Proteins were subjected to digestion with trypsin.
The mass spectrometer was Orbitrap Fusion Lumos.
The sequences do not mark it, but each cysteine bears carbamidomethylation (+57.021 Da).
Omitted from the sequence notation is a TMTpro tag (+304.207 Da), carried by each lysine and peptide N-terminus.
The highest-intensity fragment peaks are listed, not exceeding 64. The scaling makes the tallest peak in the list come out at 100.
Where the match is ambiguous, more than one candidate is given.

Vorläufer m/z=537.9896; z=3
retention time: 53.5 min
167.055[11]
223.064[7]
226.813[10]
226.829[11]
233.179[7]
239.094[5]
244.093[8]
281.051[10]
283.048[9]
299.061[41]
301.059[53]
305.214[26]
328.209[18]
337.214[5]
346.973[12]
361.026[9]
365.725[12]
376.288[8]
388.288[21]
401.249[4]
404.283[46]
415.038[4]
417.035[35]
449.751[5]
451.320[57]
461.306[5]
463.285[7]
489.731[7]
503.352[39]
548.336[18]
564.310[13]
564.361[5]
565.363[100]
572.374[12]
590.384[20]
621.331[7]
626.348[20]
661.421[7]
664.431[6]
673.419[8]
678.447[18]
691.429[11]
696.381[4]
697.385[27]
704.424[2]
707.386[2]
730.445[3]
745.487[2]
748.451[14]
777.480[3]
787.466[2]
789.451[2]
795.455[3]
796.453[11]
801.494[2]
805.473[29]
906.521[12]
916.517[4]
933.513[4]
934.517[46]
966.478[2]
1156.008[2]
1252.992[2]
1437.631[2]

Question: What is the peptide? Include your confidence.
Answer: VVSTGGELNK
Probability: 99%
Other possibilities: none in contention

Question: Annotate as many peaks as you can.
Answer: [(244.093, "int GGE"), (305.214, "cleaved tag"), (376.288, "a1"), (404.283, "b1"), (451.320, "y1"), (503.352, "b2"), (548.336, "y2-17"), (565.363, "y2"), (572.374, "b3-18"), (590.384, "b3"), (661.421, "y3-17"), (673.419, "b4-18"), (678.447, "y3"), (691.429, "b4"), (730.445, "b5-18"), (748.451, "b5"), (777.480, "a6"), (787.466, "b6-18"), (805.473, "b6"), (906.521, "a7"), (934.517, "b7")]
Likely co-fragmented peptide: GTYAVINPNDHVNK/4 at m/z 538.30, with b2 463.285, b3 626.348, y3 664.431, b4 697.385, b5 796.453, y4 801.494, y5 916.517